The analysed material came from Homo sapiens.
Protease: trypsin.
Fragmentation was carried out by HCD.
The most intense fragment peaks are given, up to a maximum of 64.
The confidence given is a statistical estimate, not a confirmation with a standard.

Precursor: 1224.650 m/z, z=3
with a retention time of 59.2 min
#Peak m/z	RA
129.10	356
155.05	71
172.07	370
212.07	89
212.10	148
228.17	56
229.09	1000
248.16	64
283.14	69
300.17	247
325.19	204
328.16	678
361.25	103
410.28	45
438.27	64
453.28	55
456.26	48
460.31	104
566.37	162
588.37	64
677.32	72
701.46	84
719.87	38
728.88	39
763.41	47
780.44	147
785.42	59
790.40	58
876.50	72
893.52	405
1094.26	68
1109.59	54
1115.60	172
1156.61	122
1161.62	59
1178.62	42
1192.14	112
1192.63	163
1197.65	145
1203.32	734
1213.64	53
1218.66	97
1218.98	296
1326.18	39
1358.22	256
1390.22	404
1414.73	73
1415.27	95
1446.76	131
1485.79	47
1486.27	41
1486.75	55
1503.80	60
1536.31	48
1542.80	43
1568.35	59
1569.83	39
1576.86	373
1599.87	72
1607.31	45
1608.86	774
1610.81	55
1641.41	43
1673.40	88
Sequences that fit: {"NGGVKPNIIPSYSELIYYFRAPSM[Oxidation]KELQVLTK": 0.90}
PTMs: oxidation on M24 | Chemical formula: C169H267N41O48S | Measured neutral mass: 3670.928 Da
Peak annotations: 129.10 (y1-H2O) | 155.05 (b2-NH3) | 172.07 (b2) | 212.07 (b3-NH3) | 212.10 (PN internal) | 228.17 (VK internal) | 229.09 (b3) | 248.16 (y2) | 300.17 (a4) | 325.19 (PNI internal) | 328.16 (b4) | 361.25 (y3) | 438.27 (PNII internal) | 453.28 (KPNI internal) | 456.26 (b5) | 460.31 (y4) | 588.37 (y5) | 677.32 (PSYSEL internal) | 701.46 (y6) | 719.87 (b14-H2O^2+) | 728.88 (b14^2+) | 763.41 (b8-NH3) | 780.44 (b8) | 785.42 (b15^2+) | 876.50 (b9-NH3) | 893.52 (b9) | 1156.61 (b20^2+) | 1203.32 (parent-CH4SO^3+) | 1218.66 (parent-H2O^3+) | 1218.98 (parent-NH3^3+) | 1358.22 (y23-CH4SO^2+) | 1390.22 (y23^2+) | 1446.76 (y24^2+) | 1542.80 (b27^2+) | 1569.83 (b15) | 1576.86 (y27-CH4SO^2+) | 1599.87 (y27-H2O^2+) | 1608.86 (y27^2+)